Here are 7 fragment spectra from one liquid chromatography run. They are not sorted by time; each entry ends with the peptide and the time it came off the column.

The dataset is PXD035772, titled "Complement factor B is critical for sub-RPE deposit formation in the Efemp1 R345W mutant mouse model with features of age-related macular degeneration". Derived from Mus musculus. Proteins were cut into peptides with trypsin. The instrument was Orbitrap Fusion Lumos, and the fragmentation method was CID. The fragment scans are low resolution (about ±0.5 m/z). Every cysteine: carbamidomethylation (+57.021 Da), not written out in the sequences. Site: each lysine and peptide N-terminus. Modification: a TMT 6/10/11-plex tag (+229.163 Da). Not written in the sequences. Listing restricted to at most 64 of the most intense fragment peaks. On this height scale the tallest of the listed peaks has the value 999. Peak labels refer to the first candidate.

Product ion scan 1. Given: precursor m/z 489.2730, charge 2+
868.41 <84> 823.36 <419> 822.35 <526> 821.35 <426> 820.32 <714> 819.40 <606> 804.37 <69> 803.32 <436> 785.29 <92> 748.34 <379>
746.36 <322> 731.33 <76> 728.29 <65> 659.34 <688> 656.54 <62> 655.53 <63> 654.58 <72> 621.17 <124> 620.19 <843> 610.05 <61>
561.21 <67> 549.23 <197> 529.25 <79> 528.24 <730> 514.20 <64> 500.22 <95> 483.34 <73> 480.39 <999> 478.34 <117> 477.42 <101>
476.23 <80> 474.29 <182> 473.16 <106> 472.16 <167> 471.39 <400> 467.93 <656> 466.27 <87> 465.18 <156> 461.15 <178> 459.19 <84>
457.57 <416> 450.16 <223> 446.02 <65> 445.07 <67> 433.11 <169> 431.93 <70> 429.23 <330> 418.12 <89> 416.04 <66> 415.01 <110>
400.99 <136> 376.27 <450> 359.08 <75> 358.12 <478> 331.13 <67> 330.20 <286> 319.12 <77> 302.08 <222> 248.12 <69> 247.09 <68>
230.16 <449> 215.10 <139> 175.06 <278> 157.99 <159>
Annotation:
y1 +R: 175.06
y3 +SG: 319.12
y4 +M: 450.16
y5 +V: 549.23
y6 +A: 620.19
b1 +Q: 358.12
b2 +A: 429.23
b3 +V: 528.24
b4 +M: 659.34
b5 +S: 746.36
b6 +G: 803.32
y1-NH3: 157.99
y2-NH3: 215.10
y3-NH3: 302.08
y4-NH3: 433.11
b5-H2O: 728.29
b6-H2O: 785.29
a1: 330.20
a3: 500.22
precursor-H2O++: 480.39
b1 isotope: 359.08
b3 isotope: 529.25
y6 isotope: 621.17
b6 isotope: 804.37
Candidates, best first:
  QAVMSGR	almost certain
tR = 18.6 min

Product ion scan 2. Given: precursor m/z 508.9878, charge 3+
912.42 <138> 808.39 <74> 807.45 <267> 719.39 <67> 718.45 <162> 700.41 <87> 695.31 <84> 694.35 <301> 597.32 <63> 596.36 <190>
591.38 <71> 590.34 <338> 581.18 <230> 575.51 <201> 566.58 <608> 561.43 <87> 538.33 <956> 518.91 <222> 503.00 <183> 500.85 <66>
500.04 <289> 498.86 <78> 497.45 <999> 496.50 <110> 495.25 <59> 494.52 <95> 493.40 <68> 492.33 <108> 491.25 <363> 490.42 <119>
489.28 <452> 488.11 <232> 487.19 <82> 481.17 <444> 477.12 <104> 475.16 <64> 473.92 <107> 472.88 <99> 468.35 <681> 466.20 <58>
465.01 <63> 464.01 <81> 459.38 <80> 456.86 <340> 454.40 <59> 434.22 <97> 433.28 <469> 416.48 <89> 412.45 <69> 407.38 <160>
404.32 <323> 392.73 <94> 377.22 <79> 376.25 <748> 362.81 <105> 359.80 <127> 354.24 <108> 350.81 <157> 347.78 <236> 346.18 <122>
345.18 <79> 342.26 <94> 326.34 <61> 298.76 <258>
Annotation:
y1 +K: 376.25
y2 +L: 489.28
y3 +T: 590.34
y4 +Q: 718.45
y4++: 359.80
y5++ +L: 416.48
y6++ +L: 472.88
b3 +HDV: 581.18
b4 +L: 694.35
b4++: 347.78
b5 +L: 807.45
b5++: 404.32
b6++ +Q: 468.35
b7++ +T: 518.91
b8++ +L: 575.51
y4-H2O: 700.41
b6-H2O++: 459.38
precursor-H2O+++: 503.00
y1 isotope: 377.22
y2 isotope: 490.42
y3 isotope: 591.38
b4 isotope: 695.31
y4 isotope: 719.39
b5 isotope: 808.39
Candidates, best first:
  HDVLLQTLK	almost certain
tR = 116.6 min

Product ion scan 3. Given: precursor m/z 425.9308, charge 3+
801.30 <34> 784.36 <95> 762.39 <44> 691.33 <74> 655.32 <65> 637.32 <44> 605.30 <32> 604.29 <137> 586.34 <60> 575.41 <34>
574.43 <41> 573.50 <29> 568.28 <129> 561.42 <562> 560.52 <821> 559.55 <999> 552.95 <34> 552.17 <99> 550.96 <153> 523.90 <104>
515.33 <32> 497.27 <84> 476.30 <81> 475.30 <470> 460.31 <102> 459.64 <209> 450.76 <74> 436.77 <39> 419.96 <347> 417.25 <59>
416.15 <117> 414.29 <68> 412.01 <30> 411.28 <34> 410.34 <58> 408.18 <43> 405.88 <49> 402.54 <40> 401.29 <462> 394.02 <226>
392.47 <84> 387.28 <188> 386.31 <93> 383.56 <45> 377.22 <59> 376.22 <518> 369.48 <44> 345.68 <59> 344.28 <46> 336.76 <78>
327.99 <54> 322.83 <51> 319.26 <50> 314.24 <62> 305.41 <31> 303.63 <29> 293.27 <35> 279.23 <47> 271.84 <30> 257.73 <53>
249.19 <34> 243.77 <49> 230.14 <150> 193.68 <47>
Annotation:
y1 +K: 376.22
y2 +V: 475.30
y3 +E: 604.29
y4 +S: 691.33
y5 +A: 762.39
b1 +R: 386.31
b5: 801.30
b5++: 401.29
b6++ +V: 450.76
y3-H2O: 586.34
b2-NH3: 497.27
b3-NH3: 568.28
b5-H2O++: 392.47
precursor-H2O+++: 419.96
y1 isotope: 377.22
y2 isotope: 476.30
y3 isotope: 605.30
Candidates, best first:
  RQASEVK	almost certain
tR = 14.2 min

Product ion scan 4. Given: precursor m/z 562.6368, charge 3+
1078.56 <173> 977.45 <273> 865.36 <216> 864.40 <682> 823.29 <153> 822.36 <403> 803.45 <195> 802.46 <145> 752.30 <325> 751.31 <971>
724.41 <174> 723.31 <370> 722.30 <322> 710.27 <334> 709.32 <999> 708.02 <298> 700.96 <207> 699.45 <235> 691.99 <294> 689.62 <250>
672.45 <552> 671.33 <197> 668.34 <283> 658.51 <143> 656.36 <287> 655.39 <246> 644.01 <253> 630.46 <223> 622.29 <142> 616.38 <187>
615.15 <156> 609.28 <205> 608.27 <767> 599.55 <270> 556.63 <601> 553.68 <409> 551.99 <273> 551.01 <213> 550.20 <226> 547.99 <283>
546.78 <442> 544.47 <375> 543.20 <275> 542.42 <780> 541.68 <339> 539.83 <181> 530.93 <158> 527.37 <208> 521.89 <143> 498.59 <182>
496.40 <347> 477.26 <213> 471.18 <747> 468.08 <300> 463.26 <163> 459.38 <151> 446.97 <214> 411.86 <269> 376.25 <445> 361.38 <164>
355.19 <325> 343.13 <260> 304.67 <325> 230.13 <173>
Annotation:
y3 +APR: 343.13
y4 +Q: 471.18
y5 +H: 608.27
y5++: 304.67
y6 +T: 709.32
y6++: 355.19
y7 +L: 822.36
y7++: 411.86
y8++ +L: 468.08
b3 +MFN: 622.29
b4 +E: 751.31
b5 +L: 864.40
b6 +L: 977.45
b7 +T: 1078.56
b7++: 539.83
b9++ +HQ: 672.45
b10++ +A: 708.02
y8-H2O++: 459.38
b7-H2O++: 530.93
precursor-H2O+++: 556.63
y5 isotope: 609.28
y6 isotope: 710.27
b4 isotope: 752.30
y7 isotope: 823.29
b5 isotope: 865.36
Candidates, best first:
  MFNELLTHQAPR	almost certain
tR = 133.9 min

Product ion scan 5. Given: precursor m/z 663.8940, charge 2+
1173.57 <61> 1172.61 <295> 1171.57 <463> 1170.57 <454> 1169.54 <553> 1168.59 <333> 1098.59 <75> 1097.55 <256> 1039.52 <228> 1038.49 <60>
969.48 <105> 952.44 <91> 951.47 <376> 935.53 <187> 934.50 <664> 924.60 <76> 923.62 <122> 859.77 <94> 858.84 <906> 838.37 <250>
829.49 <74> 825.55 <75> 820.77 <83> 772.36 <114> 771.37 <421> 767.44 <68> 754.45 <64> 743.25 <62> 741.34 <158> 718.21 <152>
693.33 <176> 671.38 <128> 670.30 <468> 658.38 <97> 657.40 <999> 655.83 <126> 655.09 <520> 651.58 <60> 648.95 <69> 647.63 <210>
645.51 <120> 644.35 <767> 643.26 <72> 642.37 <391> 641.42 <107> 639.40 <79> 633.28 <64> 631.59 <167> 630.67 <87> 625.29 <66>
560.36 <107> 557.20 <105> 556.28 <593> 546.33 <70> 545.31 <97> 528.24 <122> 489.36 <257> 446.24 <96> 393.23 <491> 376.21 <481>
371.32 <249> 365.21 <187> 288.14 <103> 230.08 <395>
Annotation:
y1 +K: 376.21
y2 +L: 489.36
y3 +A: 560.36
y4 +P: 657.40
y5 +N: 771.37
y6 +Y: 934.50
b1 +Y: 393.23
b2 +Y: 556.28
b3 +N: 670.30
b4 +P: 767.44
b5 +A: 838.37
b6 +L: 951.47
y4-H2O: 639.40
y5-NH3: 754.45
a1: 365.21
a2: 528.24
a3: 642.37
precursor-H2O++: 655.09
b2 isotope: 557.20
y4 isotope: 658.38
b3 isotope: 671.38
y5 isotope: 772.36
y6 isotope: 935.53
b6 isotope: 952.44
Candidates, best first:
  YYNPALK	almost certain
tR = 96.1 min

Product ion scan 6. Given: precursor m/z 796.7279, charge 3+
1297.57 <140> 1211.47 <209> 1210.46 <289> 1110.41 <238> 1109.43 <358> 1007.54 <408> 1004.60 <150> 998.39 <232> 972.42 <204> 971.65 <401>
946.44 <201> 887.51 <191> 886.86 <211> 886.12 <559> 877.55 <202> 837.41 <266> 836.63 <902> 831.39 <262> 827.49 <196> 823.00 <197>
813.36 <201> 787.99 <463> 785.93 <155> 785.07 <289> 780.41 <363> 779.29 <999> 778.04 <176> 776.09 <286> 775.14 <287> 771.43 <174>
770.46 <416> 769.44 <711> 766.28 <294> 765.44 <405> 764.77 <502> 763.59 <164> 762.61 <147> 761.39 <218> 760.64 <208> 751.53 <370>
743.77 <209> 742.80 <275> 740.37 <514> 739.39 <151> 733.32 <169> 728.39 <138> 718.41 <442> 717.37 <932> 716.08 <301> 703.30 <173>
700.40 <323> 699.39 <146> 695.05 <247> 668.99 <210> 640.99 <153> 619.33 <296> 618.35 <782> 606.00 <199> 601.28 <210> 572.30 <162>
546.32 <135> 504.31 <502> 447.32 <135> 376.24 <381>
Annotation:
y1 +K: 376.24
y2 +A: 447.32
y3 +G: 504.31
y4 +N: 618.35
y5 +V: 717.37
y7 +GI: 887.51
y9++ +GM[+15.9949]: 546.32
y13++: 779.29
b5: 703.30
b6 +Q: 831.39
b7 +D: 946.44
b8 +Y: 1109.43
b9 +T: 1210.46
b9++: 606.00
b10 +S: 1297.57
b12++ +GM[+15.9949]: 751.53
b14++ +GI: 836.63
b15++ +V: 886.12
b17++ +NG: 971.65
y4-NH3: 601.28
y5-H2O: 699.39
y5-NH3: 700.40
b6-H2O: 813.36
b11-H2O++: 668.99
b14-H2O++: 827.49
y4 isotope: 619.33
y5 isotope: 718.41
b8 isotope: 1110.41
b9 isotope: 1211.47
Candidates, best first:
  GGCQAQDYTSGM[+15.9949]GIVNGAK	almost certain
tR = 88.5 min

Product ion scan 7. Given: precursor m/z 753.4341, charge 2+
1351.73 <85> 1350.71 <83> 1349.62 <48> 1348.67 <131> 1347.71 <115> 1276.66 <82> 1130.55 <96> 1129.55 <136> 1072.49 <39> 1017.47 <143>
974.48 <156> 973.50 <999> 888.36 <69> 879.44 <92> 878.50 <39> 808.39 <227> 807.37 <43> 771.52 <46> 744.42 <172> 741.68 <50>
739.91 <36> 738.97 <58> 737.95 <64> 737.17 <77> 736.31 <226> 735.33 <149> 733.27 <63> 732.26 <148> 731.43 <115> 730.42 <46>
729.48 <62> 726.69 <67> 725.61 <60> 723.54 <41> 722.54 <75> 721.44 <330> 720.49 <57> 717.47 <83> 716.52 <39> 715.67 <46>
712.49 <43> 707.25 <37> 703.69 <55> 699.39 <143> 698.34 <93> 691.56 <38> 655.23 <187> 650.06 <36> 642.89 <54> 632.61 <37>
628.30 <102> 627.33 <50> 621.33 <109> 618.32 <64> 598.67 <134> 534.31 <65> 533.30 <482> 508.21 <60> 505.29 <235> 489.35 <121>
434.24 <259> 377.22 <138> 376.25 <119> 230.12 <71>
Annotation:
y1 +K: 376.25
y2 +I: 489.35
y3 +E: 618.32
y6 +PEE: 973.50
y7 +V: 1072.49
y8 +G: 1129.55
b1 +F: 377.22
b2 +G: 434.24
b3 +V: 533.30
b6 +PEE: 888.36
b7 +E: 1017.47
y4-H2O: 729.48
a3: 505.29
a5: 731.43
precursor-H2O++: 744.42
b3 isotope: 534.31
y6 isotope: 974.48
Candidates, best first:
  FGVPEEEIK	almost certain
tR = 135.0 min